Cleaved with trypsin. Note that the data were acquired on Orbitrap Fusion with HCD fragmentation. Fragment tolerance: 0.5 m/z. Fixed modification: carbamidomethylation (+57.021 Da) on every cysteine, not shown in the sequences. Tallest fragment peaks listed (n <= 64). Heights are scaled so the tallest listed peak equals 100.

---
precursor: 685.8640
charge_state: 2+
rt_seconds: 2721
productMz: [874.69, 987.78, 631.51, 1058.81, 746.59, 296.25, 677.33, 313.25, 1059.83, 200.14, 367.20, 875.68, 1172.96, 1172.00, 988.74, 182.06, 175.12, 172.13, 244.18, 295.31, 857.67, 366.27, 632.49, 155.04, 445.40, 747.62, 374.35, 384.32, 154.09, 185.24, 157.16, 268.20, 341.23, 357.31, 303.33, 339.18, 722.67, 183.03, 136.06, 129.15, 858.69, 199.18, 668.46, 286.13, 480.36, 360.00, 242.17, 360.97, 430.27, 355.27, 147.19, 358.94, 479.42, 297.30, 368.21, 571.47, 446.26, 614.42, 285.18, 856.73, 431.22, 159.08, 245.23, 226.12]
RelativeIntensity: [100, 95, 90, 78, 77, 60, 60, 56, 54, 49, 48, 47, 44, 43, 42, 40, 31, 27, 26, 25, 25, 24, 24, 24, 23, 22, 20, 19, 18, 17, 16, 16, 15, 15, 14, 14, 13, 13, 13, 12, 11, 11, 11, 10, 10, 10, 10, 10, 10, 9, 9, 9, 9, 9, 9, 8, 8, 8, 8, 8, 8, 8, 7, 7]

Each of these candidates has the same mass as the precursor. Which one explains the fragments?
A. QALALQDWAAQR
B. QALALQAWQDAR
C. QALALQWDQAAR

A fits best.

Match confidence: firm, 99%
Peak annotations: y7 (874.69) | y8 (987.78) | y5 (631.51) | y9 (1058.81) | y6 (746.59) | b3-NH3 (296.25) | p-H2O++ (677.33) | b3 (313.25) | y9 iso1 (1059.83) | b2 (200.14) | y7 iso1 (875.68) | y10 (1172.00) | y8 iso1 (988.74) | y1 (175.12) | a2 (172.13) | b3-H2O (295.31) | y7-NH3 (857.67) | b4-H2O (366.27) | y5 iso1 (632.49) | y4 (445.40) | y6 iso1 (747.62) | y3 (374.35) | b4 (384.32) | y3-NH3 (357.31) | y2 (303.33) | b7-H2O (722.67) | y7-NH3 iso1 (858.69) | b5-NH3 (480.36) | b5-H2O (479.42) | y4 iso1 (446.26) | y5-NH3 (614.42) | imm. W (159.08)